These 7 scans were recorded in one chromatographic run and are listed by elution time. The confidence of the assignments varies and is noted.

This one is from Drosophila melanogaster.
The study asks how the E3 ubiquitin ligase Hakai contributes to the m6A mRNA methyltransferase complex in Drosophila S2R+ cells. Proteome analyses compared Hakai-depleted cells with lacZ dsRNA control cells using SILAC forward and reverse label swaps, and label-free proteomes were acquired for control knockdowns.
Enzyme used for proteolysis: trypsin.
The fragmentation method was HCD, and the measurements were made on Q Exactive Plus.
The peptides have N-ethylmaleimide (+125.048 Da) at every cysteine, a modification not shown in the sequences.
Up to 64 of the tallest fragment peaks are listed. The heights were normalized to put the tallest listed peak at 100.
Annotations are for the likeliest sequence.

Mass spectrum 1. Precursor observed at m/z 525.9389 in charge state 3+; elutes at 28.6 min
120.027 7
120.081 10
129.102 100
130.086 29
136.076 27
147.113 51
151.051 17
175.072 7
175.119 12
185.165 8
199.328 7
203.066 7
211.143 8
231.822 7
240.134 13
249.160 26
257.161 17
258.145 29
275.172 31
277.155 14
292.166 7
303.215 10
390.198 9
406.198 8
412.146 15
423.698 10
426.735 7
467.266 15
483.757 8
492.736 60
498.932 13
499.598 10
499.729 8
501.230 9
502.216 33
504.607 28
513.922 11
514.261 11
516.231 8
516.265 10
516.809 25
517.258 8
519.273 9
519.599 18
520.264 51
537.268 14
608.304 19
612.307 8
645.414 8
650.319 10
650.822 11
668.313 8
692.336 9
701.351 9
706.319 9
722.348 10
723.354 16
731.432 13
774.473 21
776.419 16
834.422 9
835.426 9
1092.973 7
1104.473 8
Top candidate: no peptide assigned

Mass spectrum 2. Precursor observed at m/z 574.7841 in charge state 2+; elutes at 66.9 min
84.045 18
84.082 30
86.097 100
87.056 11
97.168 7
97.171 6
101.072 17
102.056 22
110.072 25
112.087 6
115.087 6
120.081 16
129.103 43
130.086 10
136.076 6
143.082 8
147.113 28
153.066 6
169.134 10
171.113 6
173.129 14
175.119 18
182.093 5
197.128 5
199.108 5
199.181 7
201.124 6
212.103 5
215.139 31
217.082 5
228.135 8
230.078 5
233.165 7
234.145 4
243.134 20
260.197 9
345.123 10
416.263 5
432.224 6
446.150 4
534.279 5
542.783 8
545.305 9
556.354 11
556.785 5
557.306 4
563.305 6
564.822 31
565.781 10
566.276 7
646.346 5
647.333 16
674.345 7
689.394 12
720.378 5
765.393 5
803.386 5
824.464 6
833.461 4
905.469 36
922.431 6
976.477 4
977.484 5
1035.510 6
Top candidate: no confident match

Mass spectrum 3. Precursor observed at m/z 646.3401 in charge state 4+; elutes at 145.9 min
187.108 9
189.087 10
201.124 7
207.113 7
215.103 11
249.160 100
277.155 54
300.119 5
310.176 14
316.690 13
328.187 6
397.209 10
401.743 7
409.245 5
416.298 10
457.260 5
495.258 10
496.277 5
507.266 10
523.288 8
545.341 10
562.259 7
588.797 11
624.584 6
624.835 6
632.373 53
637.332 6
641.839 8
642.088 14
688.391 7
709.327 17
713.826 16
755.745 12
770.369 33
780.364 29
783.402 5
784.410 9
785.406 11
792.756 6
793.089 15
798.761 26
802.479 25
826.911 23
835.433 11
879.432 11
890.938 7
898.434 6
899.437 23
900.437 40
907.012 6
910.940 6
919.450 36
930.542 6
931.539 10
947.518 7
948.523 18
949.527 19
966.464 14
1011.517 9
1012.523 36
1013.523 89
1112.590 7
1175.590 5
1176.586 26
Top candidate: not identified

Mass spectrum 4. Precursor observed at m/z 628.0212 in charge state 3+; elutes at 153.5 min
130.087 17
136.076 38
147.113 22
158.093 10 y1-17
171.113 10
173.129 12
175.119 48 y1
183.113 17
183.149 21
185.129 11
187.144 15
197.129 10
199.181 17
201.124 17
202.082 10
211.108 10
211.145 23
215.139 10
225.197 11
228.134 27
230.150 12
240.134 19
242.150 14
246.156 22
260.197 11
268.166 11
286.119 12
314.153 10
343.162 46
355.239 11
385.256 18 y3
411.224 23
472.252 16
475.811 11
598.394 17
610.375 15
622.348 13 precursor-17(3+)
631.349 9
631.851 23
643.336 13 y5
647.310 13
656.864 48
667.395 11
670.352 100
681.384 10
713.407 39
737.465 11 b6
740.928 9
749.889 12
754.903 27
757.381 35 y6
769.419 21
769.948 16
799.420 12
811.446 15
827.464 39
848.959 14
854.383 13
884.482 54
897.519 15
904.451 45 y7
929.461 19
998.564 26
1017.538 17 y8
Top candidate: ERKPLLQLFNEEPLR - probable, 90%
Another precursor seems to contribute: INDLISNITKVPTPEAR, charge 3, m/z 627.69; its peaks: b2 228.134, y2 246.156, b3 343.162, y4 472.252, y6 670.352, y7 769.419, y8 897.519, y9 998.564

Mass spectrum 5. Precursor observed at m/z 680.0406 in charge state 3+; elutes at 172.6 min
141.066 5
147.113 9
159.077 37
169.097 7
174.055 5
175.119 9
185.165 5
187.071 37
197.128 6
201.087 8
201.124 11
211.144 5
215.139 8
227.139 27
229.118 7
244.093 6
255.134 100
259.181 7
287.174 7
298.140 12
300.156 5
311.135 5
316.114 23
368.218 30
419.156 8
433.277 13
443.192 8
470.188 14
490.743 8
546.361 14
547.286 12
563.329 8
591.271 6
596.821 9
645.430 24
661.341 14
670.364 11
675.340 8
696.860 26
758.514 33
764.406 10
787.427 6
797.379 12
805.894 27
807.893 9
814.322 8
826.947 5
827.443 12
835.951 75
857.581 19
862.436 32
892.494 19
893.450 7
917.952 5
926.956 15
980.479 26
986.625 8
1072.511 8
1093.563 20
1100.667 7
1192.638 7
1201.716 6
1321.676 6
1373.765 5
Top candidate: unidentified

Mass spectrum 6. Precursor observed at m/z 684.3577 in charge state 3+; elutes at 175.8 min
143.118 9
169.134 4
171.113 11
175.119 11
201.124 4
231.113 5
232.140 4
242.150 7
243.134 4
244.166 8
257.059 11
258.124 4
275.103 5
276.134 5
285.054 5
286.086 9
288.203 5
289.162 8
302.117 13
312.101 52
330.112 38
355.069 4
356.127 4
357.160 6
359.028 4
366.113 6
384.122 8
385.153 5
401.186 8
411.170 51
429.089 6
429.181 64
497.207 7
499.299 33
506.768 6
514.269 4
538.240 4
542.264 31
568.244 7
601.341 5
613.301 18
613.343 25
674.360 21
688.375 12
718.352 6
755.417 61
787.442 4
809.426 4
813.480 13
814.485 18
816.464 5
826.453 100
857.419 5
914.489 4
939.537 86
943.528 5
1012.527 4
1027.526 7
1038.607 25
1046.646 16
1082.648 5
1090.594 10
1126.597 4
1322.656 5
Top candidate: unknown

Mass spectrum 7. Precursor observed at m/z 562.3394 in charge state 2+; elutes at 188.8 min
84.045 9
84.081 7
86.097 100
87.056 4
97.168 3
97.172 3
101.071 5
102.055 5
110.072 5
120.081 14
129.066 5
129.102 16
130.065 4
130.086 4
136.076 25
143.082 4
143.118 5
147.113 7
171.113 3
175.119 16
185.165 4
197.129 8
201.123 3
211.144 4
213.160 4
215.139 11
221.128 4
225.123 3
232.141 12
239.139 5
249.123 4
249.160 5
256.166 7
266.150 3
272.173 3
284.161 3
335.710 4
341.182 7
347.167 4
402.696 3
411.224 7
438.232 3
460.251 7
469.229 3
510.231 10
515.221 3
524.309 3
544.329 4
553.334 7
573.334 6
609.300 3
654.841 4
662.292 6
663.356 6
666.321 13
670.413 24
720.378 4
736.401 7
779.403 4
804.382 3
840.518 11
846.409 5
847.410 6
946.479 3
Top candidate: unidentified
A peptide near this m/z would explain some peaks: QRDDFIAVYLLDGR, charge 3, m/z 560.96; its peaks: y1 175.119, y2 232.141, y3 347.167, y4 460.251, b4 515.221, y5 573.334, b5 662.292, y6 736.401, b7 846.409